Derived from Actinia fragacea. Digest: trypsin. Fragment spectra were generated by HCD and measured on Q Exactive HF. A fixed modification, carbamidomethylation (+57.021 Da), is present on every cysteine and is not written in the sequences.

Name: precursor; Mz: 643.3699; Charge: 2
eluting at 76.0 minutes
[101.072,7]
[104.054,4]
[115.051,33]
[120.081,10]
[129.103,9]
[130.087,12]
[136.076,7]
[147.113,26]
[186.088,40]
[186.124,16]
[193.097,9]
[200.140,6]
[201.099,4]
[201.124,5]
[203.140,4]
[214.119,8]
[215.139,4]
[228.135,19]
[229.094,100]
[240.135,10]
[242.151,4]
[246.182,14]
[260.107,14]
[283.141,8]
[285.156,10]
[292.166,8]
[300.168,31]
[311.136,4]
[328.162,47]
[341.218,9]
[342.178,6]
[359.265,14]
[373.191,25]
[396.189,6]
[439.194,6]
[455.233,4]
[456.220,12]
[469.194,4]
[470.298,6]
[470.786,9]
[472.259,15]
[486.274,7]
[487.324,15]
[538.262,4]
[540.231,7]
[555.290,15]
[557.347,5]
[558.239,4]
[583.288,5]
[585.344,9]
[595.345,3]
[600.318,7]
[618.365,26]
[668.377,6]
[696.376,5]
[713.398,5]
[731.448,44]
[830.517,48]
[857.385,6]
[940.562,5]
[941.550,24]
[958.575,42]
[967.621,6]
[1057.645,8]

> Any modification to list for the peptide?
Yes, carbamylation on the N-terminus.

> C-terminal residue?
Lysine (K)

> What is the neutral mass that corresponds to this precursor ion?
Computed: 1284.725 Da. Method: (m/z − 1.00728) × 2.

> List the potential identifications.
(carb)-ANVQVLMQIVK
ID confidence: 85%
Also possible: none found

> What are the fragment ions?
101.072 (Imm-Q), 104.054 (Imm-M), 115.051 (b1), 129.103 (y1-18), 130.087 (y1-17), 147.113 (y1), 186.124 (NV-28 internal), 200.140 (VQ-28 internal), 201.099 (a2), 214.119 (NV internal), 228.135 (VQ internal), 229.094 (b2), 242.151 (QI internal), 246.182 (y2), 260.107 (MQ internal), 300.168 (a3), 311.136 (b3-17), 328.162 (b3), 341.218 (QVL internal), 342.178 (NVQ internal), 359.265 (y3), 373.191 (LMQ internal), 439.194 (b4-17), 456.220 (b4), 470.298 (y4-17), 472.259 (QVLM internal), 486.274 (LMQI internal), 487.324 (y4), 538.262 (b5-17), 555.290 (b5), 618.365 (y5), 668.377 (b6), 731.448 (y6), 830.517 (y7), 941.550 (y8-17), 958.575 (y8), 1057.645 (y9)

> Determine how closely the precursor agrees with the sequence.
The expected m/z is 643.3685, making the error +2.2 ppm.

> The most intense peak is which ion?
The ion b2 accounts for m/z 229.094: the first 2 residues (AN), charge 1+.

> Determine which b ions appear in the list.
b1, b2, b3, b4, b5 and b6.

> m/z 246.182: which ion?
The peak at m/z 246.182 is assigned to y2, which represents the last 2 residues (VK), charge 1+.